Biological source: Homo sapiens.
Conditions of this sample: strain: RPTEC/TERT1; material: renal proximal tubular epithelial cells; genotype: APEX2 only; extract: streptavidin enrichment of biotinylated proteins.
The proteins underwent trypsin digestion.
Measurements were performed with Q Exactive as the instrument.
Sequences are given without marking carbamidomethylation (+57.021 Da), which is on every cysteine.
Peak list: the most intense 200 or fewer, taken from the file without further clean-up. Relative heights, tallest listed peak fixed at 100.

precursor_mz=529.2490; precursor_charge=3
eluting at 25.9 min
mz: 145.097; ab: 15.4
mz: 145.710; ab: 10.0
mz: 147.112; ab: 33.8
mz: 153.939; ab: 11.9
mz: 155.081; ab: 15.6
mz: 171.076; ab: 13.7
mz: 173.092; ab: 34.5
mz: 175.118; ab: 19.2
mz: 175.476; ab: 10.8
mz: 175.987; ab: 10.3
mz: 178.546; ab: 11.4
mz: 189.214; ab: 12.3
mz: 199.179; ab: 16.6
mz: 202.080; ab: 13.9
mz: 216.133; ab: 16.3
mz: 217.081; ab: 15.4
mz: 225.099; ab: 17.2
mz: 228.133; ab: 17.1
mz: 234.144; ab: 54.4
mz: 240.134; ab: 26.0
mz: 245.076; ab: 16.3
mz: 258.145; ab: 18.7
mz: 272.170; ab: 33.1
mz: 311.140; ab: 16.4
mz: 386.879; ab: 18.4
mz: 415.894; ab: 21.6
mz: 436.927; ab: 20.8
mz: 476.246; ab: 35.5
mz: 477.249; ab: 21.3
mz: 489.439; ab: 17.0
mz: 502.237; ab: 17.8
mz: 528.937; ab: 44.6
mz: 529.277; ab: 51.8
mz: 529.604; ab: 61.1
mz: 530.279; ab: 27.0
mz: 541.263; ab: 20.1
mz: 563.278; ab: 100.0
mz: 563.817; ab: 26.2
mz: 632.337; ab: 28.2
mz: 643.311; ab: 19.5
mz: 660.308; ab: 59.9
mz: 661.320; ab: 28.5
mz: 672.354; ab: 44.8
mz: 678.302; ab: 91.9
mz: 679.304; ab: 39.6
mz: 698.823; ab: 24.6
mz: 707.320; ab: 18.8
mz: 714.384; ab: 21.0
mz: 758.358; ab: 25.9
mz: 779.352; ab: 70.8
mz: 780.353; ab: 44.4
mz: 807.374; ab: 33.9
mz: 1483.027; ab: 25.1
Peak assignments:
ion	m/z
y1	147.112
y2	234.144
y4	476.246
y5	563.278
y6	678.302
y7	779.352
y12^2	707.320
b2	173.092
b6	660.308
b7	807.374
y2-H2O	216.133
y12-NH3^2	698.823
b2-H2O	155.081
b5-H2O	541.263
a2	145.097
internal SN	202.080
internal TD	217.081
internal EK-H2O	240.134
internal EK	258.145
y4 13C	477.249
y6 13C	679.304
y7 13C	780.353
Candidates, best first:
- ATEKETFTDSNQSK | 99%
Molecular formula: C65H104N18O28 | Monoisotopic mass: 1584.7267 Da | Precursor mass error: -1.0 ppm | Intensity explained: 53% | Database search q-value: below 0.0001 | Residues the ladder does not order: A1-T2, E3-T6, N11-Q12